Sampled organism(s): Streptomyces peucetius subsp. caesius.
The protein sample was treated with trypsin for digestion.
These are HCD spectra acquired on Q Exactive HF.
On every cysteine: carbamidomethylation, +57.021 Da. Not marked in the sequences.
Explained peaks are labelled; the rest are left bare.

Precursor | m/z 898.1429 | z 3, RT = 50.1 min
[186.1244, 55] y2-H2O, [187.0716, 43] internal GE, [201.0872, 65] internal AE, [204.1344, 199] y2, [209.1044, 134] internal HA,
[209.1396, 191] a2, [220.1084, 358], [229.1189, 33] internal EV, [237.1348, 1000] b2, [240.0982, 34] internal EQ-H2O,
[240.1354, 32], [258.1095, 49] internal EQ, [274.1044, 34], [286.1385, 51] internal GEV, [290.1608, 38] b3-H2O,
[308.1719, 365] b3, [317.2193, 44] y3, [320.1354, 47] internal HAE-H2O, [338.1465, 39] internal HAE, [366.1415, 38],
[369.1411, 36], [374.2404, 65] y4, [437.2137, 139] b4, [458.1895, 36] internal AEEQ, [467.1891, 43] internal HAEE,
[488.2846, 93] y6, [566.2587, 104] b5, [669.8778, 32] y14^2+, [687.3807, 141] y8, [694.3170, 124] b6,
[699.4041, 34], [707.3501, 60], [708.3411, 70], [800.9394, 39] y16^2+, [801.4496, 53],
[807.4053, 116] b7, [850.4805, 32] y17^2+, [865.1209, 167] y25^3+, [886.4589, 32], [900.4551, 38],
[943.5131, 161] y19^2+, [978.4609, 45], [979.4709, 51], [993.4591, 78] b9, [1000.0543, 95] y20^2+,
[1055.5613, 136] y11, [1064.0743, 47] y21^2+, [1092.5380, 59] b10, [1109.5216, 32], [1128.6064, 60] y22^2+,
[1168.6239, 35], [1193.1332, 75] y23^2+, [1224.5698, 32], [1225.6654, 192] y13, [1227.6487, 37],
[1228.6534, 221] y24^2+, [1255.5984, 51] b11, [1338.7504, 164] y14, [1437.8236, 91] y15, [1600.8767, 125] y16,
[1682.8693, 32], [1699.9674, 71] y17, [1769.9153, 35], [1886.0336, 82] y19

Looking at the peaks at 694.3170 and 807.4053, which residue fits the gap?
Measured gap 113.0883 versus residue mass 113.0841: a match to leucine or isoleucine (L/I).

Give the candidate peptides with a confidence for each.
VHAEEQLGEVYVLGIRPDAQGGGLGK
Reliability: confident, 99%
Close rivals: n/a